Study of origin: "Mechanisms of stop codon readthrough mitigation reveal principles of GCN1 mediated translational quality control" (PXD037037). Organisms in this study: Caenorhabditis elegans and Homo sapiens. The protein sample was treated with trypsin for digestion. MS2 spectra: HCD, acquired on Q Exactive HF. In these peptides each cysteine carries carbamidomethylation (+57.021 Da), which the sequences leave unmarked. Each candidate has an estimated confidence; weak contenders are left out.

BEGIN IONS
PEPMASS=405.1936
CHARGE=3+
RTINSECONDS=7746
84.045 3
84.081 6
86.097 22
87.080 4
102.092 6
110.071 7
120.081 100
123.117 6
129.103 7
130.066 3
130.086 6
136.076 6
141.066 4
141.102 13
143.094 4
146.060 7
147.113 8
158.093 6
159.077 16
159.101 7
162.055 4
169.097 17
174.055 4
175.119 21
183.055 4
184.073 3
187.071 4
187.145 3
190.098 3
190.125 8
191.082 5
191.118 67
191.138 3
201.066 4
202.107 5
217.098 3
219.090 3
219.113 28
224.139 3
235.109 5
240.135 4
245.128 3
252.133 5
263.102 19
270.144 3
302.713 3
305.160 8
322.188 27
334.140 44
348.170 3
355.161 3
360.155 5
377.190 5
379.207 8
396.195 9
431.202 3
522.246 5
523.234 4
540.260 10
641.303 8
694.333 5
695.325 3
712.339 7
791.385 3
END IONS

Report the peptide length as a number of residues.
Its length is 10 residues.

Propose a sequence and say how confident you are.
AFDAPATW[Dioxidation]FR (prob. 90%)

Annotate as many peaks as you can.
| m/z | ion |
|---|---|
| 175.119 | y1 |
| 322.188 | y2 |
| 540.260 | y3 |
| 641.303 | y4 |
| 712.339 | y5 |
| 219.113 | b2 |
| 334.140 | b3 |
| 158.093 | y1-NH3 |
| 305.160 | y2-NH3 |
| 522.246 | y3-H2O |
| 523.234 | y3-NH3 |
| 694.333 | y5-H2O |
| 791.385 | y6-H2O |
| 396.195 | y6-H2O++ |
| 191.118 | a2 |
| 141.102 | internal AP-CO |
| 159.077 | internal DA-CO |
| 169.097 | internal AP |
| 187.071 | internal DA |
| 235.109 | internal FD-CO |
| 240.135 | internal APA |
| 252.133 | internal PAT-H2O |
| 263.102 | internal FD |
| 270.144 | internal PAT |
| 355.161 | internal DAPA |
| 120.081 | imm(F) |